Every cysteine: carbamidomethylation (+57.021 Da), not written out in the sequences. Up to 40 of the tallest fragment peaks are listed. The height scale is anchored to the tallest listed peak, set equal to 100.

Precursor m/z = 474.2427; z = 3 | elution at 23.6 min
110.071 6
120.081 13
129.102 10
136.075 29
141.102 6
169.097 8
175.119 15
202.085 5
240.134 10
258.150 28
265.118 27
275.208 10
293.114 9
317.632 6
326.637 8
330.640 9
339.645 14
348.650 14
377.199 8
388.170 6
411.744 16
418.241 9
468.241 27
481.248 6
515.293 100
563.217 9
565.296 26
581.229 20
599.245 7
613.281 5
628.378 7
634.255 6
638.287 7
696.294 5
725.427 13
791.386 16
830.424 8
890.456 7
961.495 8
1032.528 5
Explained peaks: 175.119 [y1], 418.241 [y3], 515.293 [y4], 258.150 [y4++], 628.378 [y5], 725.427 [y6], 411.744 [y7++], 599.245 [b6], 696.294 [b7], 348.650 [b7++], 581.229 [b6-H2O], 339.645 [b7-H2O++], 388.170 [b8-H2O++], 468.241 [parent-H2O+++], 110.071 [immonium H]
Match: ESGHSTPPLPKDR (confidence 0.99)
Formula: C60H97N19O21
Error: -3.1 ppm
Share of listed intensity explained: 52%
Protein match: Neural proliferation differentiation and control protein 1 (NPDC1, Q9NQX5)
Taxon: Homo sapiens
Measured neutral mass: 1419.706 Da
Order not shown by the fragments: E1-T6, K11-D12

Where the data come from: Material from Homo sapiens was analysed. Proteolysis: trypsin. The spectra were recorded with HCD fragmentation.